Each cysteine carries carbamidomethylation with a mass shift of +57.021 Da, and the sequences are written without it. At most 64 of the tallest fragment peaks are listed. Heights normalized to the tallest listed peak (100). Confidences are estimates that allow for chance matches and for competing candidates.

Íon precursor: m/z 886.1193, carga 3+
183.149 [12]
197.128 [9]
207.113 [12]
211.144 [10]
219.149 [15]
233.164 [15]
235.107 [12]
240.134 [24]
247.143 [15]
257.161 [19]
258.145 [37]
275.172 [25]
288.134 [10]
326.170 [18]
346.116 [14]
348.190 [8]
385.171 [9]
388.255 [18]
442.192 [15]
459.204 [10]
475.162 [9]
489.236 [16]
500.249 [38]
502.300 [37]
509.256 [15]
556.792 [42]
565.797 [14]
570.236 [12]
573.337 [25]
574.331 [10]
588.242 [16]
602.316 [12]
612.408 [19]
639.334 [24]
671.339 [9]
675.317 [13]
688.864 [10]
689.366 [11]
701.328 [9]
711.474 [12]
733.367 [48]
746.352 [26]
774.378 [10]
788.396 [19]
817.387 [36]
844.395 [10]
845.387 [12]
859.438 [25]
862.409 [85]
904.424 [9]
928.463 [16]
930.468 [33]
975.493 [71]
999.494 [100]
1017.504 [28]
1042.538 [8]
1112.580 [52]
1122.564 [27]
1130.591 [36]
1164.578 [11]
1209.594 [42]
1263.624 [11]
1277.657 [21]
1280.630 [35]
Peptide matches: {"IPVEYWAASLFVASFIECANIQK": "high"}
Mods: only the fixed ones
Mass error: -1.7 ppm
Explained intensity: 71%
Protein match: Protein fucoxanthin chlorophyll a/c protein (Lhcr10, B7GCV9)
Precursor neutral mass: 2655.336 Da
Residues the ladder does not order: I1-P2, V3-Y5, Q22-K23
Interpreted peaks: 183.149 [a2], 197.128 [int PV], 207.113 [int SF-CO], 211.144 [b2], 219.149 [int FV-CO], 235.107 [int SF], 247.143 [int FV], 257.161 [y2-H2O], 258.145 [y2-NH3], 275.172 [y2], 326.170 [int PVE], 346.116 [int CAN], 348.190 [int SLF], 388.255 [y3], 459.204 [int CANI], 475.162 [int ECAN], 489.236 [int PVEY], 502.300 [y4], 573.337 [y5], 602.316 [b5], 675.317 [int PVEYW], 733.367 [y6], 746.352 [int PVEYWA], 788.396 [b6], 844.395 [y7-H2O], 845.387 [y7-NH3], 859.438 [b7], 862.409 [y7], 930.468 [b8], 975.493 [y8], 999.494 [b9-H2O], 1017.504 [b9], 1112.580 [b10-H2O], 1122.564 [y9], 1130.591 [b10], 1209.594 [y10], 1277.657 [b11], 1280.630 [y11]

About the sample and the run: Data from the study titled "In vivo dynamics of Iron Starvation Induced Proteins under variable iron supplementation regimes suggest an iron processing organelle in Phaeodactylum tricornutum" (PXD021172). Sampled organism(s): Phaeodactylum tricornutum. Experimental condition: material: cells. Digest: trypsin. MS/MS acquired on Q Exactive Plus.